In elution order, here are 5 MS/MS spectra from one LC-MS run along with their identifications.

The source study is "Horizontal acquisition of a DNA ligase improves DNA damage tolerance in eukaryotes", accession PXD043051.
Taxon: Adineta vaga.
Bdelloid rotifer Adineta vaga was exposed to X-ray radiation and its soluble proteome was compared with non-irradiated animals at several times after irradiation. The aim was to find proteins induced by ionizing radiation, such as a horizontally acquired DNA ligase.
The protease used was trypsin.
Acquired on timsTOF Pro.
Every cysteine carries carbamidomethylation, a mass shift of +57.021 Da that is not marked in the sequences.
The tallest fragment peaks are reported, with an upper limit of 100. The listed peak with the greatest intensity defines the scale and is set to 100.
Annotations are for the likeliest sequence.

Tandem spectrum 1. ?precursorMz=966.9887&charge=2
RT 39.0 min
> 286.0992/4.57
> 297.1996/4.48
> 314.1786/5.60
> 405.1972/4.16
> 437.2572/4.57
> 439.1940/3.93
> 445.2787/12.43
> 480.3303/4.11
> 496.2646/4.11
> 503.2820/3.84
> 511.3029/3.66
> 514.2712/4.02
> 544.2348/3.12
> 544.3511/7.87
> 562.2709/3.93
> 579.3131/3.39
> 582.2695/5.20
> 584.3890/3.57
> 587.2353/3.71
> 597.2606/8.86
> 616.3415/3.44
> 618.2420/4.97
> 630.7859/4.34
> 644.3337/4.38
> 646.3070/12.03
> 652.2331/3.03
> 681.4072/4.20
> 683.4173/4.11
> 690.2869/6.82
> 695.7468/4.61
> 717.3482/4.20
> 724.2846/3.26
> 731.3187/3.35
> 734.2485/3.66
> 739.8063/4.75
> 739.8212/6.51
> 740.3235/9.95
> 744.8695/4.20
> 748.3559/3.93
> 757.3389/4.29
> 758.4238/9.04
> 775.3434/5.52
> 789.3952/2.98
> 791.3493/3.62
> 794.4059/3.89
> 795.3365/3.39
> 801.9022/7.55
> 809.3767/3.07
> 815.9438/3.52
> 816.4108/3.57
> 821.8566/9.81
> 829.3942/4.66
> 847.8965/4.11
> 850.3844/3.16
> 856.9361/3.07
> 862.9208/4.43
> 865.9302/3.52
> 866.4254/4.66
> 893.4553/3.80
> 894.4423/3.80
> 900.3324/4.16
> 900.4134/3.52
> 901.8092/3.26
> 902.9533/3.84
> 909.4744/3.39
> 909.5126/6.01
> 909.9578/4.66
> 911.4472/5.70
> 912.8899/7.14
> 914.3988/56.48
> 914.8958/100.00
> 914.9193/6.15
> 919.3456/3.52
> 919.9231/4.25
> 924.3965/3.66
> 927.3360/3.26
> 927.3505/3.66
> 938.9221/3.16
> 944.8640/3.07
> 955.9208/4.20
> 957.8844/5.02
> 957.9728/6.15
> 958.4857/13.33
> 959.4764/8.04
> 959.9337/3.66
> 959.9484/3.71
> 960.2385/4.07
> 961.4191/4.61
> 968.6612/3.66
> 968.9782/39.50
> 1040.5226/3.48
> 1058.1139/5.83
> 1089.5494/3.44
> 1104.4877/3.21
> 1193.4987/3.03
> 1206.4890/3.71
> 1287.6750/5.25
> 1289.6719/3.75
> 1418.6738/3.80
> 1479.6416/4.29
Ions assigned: 445.2787 y4 | 544.3511 y5 | 681.4072 y6 | 909.5126 y8 | 1287.6750 y11 | 644.3337 y11++ | 909.4744 y16++ | 646.3070 b6 | 809.3767 b7 | 286.0992 b3-H2O | 791.3493 b7-H2O | 957.9728 precursor-H2O++ | 958.4857 precursor-NH3++
Peptide call: DSTDKVYSQDLHVIQGK
Probability: 90%
Explained intensity: 13% | Observed mass: 1931.963 Da | Stretches of unproven order: S2-V6, S8-Q9, D10-L11, I14-K17

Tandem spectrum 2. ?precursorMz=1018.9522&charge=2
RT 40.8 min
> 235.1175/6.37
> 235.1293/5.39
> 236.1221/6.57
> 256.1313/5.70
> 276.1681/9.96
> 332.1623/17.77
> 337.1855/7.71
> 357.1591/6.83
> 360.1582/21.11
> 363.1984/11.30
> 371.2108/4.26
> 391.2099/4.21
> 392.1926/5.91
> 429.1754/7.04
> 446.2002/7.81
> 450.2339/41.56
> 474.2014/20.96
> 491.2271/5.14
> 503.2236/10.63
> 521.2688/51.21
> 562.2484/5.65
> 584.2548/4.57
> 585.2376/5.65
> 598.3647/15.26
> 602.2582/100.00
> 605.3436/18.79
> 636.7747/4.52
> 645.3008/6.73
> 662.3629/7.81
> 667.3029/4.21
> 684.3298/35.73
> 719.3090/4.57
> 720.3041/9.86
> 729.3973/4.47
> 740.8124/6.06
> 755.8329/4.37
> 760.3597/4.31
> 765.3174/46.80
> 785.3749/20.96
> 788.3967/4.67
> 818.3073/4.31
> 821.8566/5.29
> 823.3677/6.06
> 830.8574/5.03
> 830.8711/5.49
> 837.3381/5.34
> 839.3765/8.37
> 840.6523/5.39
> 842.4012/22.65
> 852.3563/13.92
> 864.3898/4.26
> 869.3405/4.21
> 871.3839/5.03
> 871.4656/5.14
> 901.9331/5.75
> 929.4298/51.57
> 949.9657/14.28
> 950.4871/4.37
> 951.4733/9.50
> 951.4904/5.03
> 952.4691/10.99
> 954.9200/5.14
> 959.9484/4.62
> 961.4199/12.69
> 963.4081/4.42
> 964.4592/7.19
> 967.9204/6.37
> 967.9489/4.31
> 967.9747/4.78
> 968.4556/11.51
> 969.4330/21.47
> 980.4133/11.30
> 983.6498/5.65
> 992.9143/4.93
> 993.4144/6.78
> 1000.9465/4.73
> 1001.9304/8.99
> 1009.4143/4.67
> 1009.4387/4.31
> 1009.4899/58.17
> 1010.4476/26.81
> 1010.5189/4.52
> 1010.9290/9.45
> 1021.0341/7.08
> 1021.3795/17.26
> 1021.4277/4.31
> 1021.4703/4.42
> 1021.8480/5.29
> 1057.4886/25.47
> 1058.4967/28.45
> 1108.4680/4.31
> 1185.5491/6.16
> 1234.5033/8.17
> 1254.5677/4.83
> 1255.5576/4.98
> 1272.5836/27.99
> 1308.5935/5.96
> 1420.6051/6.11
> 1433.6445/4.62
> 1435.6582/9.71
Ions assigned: 276.1681 y2 | 363.1984 y3 | 450.2339 y4 | 521.2688 y5 | 684.3298 y6 | 785.3749 y7 | 842.4012 y8 | 929.4298 y9 | 1057.4886 y10 | 1185.5491 y11 | 1272.5836 y12 | 1435.6582 y13 | 839.3765 y15++ | 969.4330 y17++ | 360.1582 b3 | 474.2014 b4 | 602.2582 b5 | 765.3174 b6 | 852.3563 b7 | 980.4133 b8 | 1108.4680 b9 | 667.3029 y6-NH3 | 1254.5677 y12-H2O | 1255.5576 y12-NH3 | 830.8574 y15-NH3++ | 584.2548 b5-H2O | 585.2376 b5-NH3 | 1234.5033 b11-H2O | 332.1623 a3 | 1010.4476 precursor-NH3++ | 503.2236 int. PYNQ | 1058.4967 y10 iso1
Peptide call: [Acetyl]-GPYNQYSQQSGTYASSTR
Probability: 99%
Explained intensity: 58% | Observed mass: 2035.890 Da | Stretches of unproven order: P2-Y3, T17-R18

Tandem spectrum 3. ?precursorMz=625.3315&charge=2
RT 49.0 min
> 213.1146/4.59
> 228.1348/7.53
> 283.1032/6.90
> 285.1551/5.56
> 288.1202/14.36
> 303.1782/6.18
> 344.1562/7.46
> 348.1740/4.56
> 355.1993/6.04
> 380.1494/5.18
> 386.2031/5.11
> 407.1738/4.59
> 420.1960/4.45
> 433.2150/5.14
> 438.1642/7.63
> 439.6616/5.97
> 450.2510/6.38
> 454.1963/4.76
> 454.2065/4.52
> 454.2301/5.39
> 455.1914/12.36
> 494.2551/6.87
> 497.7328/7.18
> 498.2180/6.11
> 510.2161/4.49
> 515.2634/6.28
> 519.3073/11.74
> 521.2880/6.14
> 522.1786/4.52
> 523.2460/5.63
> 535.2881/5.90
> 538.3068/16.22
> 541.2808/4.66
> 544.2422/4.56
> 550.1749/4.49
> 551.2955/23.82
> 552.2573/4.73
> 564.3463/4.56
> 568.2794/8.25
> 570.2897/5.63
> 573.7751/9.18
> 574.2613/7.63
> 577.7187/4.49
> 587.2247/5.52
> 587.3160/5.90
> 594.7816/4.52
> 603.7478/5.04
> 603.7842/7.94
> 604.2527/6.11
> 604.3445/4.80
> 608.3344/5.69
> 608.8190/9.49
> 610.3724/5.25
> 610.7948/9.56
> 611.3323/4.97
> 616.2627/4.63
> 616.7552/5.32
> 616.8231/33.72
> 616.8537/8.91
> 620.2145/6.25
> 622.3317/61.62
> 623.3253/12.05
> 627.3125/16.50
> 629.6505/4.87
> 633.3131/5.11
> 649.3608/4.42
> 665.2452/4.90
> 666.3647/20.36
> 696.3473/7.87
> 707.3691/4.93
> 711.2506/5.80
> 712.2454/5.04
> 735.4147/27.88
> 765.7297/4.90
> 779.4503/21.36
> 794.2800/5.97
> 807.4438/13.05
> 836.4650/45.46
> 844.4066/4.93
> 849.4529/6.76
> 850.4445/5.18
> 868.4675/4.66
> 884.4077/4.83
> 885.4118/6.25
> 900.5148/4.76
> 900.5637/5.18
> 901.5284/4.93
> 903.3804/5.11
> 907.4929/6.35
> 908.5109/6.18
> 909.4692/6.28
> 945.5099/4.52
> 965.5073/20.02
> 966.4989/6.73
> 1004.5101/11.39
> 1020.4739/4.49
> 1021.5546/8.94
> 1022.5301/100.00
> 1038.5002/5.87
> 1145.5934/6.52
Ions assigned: 303.1782 y2 | 450.2510 y3 | 551.2955 y4 | 622.3317 y5 | 735.4147 y6 | 836.4650 y7 | 965.5073 y8 | 1022.5301 y9 | 228.1348 b2 | 285.1551 b3 | 1004.5101 y9-H2O | 498.2180 b5-NH3 | 616.8231 precursor-NH3++ | 288.1202 int. GET
Peptide call: NLGETLATFQR
Probability: 99%
Explained intensity: 39% | Observed mass: 1248.648 Da | Stretches of unproven order: N1-L2, Q10-R11

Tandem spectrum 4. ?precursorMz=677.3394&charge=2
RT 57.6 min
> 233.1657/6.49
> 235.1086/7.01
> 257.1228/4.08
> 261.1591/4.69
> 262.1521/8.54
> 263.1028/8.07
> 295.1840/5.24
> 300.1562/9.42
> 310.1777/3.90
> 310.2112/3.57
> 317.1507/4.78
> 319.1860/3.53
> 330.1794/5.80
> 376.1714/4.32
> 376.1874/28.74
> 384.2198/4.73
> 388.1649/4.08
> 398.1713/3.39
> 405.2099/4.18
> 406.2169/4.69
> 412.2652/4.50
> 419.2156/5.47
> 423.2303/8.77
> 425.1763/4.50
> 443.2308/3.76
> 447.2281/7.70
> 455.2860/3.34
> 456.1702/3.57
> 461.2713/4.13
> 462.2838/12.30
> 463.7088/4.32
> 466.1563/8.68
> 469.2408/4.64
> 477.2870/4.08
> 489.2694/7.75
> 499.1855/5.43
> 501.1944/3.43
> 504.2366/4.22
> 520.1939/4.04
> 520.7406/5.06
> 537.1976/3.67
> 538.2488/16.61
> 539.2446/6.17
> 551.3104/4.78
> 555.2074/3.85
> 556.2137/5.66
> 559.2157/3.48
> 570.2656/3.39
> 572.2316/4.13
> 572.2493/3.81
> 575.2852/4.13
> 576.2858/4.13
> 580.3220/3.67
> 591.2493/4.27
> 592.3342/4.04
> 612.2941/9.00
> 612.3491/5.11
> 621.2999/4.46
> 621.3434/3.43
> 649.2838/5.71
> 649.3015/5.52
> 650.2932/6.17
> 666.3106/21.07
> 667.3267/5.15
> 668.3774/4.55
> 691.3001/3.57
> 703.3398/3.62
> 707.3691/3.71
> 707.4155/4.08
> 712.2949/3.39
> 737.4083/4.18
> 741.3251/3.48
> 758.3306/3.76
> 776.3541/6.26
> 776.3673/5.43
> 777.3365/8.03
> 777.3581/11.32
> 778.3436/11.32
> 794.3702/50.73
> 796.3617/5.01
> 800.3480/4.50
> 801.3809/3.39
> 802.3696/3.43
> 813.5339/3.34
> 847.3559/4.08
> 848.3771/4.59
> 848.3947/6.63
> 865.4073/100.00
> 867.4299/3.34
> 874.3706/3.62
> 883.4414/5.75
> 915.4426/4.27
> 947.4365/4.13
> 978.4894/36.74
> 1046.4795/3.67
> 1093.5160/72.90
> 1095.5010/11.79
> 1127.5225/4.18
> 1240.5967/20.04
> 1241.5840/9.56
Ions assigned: 423.2303 y3 | 538.2488 y4 | 666.3106 y5 | 794.3702 y6 | 865.4073 y7 | 978.4894 y8 | 1093.5160 y9 | 1240.5967 y10 | 261.1591 b2 | 376.1874 b3 | 489.2694 b4 | 405.2099 y3-H2O | 649.2838 y5-NH3 | 776.3541 y6-H2O | 777.3365 y6-NH3 | 848.3771 y7-NH3 | 233.1657 a2 | 235.1086 int. FD-CO | 257.1228 int. QQ | 263.1028 int. FD | 300.1562 int. DIA | 447.2281 int. FDIA | 501.1944 int. QQDE
Peptide call: IFDIAQQDEFK
Probability: 99%
Explained intensity: 54% | Observed mass: 1352.664 Da | Stretches of unproven order: E9-K11

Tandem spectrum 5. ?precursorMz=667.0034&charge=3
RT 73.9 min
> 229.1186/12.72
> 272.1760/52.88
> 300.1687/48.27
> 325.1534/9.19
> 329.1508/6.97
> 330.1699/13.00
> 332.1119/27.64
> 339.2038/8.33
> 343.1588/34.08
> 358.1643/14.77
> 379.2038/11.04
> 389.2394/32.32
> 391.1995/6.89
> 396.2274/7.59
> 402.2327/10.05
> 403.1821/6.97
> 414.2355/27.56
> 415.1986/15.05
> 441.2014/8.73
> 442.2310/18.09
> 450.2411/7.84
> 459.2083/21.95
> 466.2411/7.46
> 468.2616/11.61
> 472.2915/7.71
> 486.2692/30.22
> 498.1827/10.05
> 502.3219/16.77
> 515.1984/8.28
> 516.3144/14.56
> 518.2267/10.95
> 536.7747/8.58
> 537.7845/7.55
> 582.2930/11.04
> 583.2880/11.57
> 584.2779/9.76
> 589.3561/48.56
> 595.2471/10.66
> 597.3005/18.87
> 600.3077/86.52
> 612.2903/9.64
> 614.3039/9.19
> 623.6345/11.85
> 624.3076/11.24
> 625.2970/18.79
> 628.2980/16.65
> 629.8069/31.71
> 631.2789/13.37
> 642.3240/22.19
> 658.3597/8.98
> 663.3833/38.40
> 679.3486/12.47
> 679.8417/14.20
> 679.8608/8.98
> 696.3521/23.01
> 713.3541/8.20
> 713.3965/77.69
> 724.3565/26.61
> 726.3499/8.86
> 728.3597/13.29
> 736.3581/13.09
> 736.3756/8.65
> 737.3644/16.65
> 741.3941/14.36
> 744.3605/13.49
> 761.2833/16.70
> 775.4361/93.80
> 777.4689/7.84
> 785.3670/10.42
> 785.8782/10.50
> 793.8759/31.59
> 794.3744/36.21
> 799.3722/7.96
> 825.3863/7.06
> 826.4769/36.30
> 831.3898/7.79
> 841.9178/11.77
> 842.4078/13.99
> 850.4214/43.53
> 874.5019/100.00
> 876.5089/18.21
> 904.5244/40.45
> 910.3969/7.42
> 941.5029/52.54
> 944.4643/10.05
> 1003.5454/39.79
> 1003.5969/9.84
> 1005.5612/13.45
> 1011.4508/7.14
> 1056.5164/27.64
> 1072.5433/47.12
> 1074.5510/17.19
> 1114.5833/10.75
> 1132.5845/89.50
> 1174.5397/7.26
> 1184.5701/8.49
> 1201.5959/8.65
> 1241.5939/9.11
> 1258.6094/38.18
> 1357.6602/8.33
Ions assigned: 486.2692 y4 | 600.3077 y5 | 713.3965 y6 | 826.4769 y7 | 941.5029 y8 | 1072.5433 y9 | 536.7747 y9++ | 1201.5959 y10 | 1258.6094 y11 | 629.8069 y11++ | 1357.6602 y12 | 679.3486 y12++ | 736.3581 y13++ | 793.8759 y14++ | 850.4214 y15++ | 300.1687 b2 | 642.3240 b5 | 741.3941 b6 | 468.2616 y4-H2O | 582.2930 y5-H2O | 583.2880 y5-NH3 | 1184.5701 y10-NH3 | 1241.5939 y11-NH3 | 785.3670 y14-NH3++ | 841.9178 y15-NH3++ | 624.3076 b5-H2O | 625.2970 b5-NH3 | 724.3565 b6-NH3 | 272.1760 a2 | 343.1588 int. IDN | 415.1986 int. WID | 442.2310 int. IDNV | 466.2411 int. INHT | 794.3744 y14++ iso1
Peptide call: LWIDNVGEMDIINHTTK
Probability: 99%
Explained intensity: 43% | Observed mass: 1997.988 Da | Stretches of unproven order: L1-W2, H14-K17